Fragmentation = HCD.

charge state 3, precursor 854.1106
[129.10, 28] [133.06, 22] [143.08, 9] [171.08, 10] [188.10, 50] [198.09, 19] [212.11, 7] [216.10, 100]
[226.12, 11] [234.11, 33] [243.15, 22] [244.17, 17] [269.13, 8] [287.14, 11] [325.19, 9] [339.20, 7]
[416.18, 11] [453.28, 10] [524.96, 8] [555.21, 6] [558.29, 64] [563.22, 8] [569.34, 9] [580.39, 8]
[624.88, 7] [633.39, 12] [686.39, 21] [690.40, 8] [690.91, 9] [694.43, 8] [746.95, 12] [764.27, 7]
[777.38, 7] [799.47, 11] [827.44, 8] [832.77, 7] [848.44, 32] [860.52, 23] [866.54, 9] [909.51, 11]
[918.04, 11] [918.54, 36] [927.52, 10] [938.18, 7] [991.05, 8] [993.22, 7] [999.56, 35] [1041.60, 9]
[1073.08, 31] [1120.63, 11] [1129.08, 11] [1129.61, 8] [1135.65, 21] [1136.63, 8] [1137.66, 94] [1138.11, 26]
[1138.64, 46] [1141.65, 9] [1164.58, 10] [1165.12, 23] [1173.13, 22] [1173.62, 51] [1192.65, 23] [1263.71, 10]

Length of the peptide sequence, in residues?
The peptide has 22 residues.

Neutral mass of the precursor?
2559.310 Da, from (m/z − 1.00728) × 3.

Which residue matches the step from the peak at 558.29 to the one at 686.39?
The spacing of 128.10 matches lysine (K), whose residue mass is 128.09.

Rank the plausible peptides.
{"NTAEM(+15.99)YDNILNKPLQLKPNITN": "confident, 99%"}

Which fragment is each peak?
216.10 b(2) | 1137.66 y(10) | 558.29 y(5) | 1173.62 y(20)²⁺+i | 188.10 a(2) | 999.56 y(17)²⁺ | 234.11 y(2) | 848.44 p-NH3³⁺ | 1073.08 y(18)²⁺ | 860.52 y(15)²⁺ | 133.06 y(1) | 243.15 int NK | 1173.13 y(20)²⁺ | 686.39 y(6) | 198.09 b(2)-H2O | 633.39 y(11)²⁺ | 746.95 y(13)²⁺ | 287.14 b(3) | 918.04 y(16)²⁺ | 416.18 b(4) | 1129.08 y(19)-NH3²⁺ | 1120.63 y(10)-NH3 | 909.51 y(8)-H2O | 799.47 y(7) | 453.28 int LNKP | 927.52 y(8) | 569.34 y(10)²⁺ | 690.91 y(12)²⁺+i | 325.19 int PNI | 563.22 b(5) | 690.40 y(12)²⁺ | 269.13 b(3)-H2O | 991.05 y(17)-NH3²⁺ | 339.20 int PLQ | 212.11 int PN | 624.88 y(11)-NH3²⁺

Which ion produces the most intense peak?
The peak at m/z 216.10 is b(2): the first 2 residues (NT), charge 1+.